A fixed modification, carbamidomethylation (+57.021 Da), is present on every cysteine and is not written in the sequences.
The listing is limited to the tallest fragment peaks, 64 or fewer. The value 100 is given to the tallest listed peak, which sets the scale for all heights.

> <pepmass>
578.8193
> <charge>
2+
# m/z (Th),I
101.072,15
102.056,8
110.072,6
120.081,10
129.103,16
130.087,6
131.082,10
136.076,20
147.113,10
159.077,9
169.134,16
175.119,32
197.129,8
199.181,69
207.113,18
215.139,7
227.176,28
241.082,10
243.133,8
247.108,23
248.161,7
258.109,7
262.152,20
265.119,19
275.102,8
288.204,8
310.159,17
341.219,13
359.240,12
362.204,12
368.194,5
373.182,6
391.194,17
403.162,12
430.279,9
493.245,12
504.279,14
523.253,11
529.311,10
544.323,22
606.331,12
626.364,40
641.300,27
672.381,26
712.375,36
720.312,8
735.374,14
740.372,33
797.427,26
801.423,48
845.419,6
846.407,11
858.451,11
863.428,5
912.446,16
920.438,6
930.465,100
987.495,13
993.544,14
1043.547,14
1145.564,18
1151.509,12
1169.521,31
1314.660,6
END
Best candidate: LLEEQNAAIR
Assignment confidence: 99%
Runners-up: none
Monoisotopic mass: 1155.6248 Da
Precursor error: -0.6 ppm
Matched intensity: 35%
From protein: leucine--tRNA ligase (Tb11.02.1210, Q386D9)
Position in protein: 498-507
Observed mass: 1155.624 Da
Fragment ions:
- 101.072: imm Q
- 102.056: imm E
- 175.119: y1
- 199.181: a2
- 227.176: b2
- 288.204: y2
- 359.240: y3
- 430.279: y4
- 544.323: y5
- 672.381: y6
- 801.423: y7
- 930.465: y8
- 1043.547: y9

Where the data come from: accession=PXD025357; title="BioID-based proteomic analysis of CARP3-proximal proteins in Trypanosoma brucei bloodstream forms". Species of origin: Trypanosoma brucei. Conditions of this sample: material: cells; time: bloodstream form. Cleaved with trypsin. The spectra were recorded on Q Exactive. Note that fragments of known charge are reported as if singly charged.